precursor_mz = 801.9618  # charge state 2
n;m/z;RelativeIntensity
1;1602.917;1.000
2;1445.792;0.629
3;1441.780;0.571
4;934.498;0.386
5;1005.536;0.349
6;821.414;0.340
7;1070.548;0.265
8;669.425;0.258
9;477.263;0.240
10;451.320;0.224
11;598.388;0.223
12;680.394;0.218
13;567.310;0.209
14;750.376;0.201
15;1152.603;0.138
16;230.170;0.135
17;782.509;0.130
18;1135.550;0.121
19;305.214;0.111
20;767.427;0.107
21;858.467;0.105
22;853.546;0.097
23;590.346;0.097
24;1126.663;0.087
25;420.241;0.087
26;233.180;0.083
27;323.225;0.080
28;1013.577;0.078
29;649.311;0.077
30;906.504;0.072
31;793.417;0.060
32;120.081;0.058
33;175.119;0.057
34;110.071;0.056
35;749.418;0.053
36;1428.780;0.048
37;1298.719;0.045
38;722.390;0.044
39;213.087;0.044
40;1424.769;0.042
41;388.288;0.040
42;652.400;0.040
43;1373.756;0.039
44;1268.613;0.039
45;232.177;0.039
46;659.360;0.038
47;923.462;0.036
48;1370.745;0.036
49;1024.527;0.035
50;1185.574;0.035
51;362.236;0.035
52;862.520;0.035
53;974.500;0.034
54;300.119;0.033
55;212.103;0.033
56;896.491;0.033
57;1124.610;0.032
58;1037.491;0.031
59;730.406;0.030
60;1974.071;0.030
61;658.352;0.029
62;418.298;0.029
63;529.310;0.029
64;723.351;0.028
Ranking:
#1 (tmtpro)-GDLC(cam)ALAFK(tmtpro) (near certain)
Molecular formula: C60[13C]14H121N13[15N]4O19S
Theoretical neutral mass: 1601.9096 Da
Matched intensity: 53%
Bonds covered: 8 of 8
From protein: Ribosome-releasing factor 2, mitochondrial (Gfm2, Q5BJP6)
Protein positions: 365-373
Peak identities: 451.320: y1 +K(tmtpro), 598.388: y2 +F, 669.425: y3 +A, 782.509: y4 +L, 853.546: y5 +A, 1013.577: y6 +C(cam), 1126.663: y7 +L, 362.236: b1 +(tmtpro)-G, 477.263: b2 +D, 590.346: b3 +L, 750.376: b4 +C(cam), 821.414: b5 +A, 934.498: b6 +L, 1005.536: b7 +A, 1152.603: b8 +F, 652.400: y3-NH3, 793.417: a5, 906.504: a6, 1124.610: a8, 1602.917: prec, 120.081: imm. F, 305.214: whole tag
Another precursor seems to contribute: (tmtpro)-DFLSQEGADPDSIEM(ox)VATR/3 at m/z 801.06, with 175.119: y1, 567.310: b2, 680.394: b3, 767.427: b4, 1024.527: b6, 1037.491: y9

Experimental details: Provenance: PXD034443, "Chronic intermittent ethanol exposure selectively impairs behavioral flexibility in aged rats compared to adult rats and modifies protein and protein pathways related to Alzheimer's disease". Biological source: Rattus norvegicus. Conditions of this sample: material: hippocampus; time: aged (70 weeks old at start); tmt mix: ethanol gavage and water gavage rats; fraction: 11. Protease used: trypsin. What were the spectra measured on? Q Exactive HF.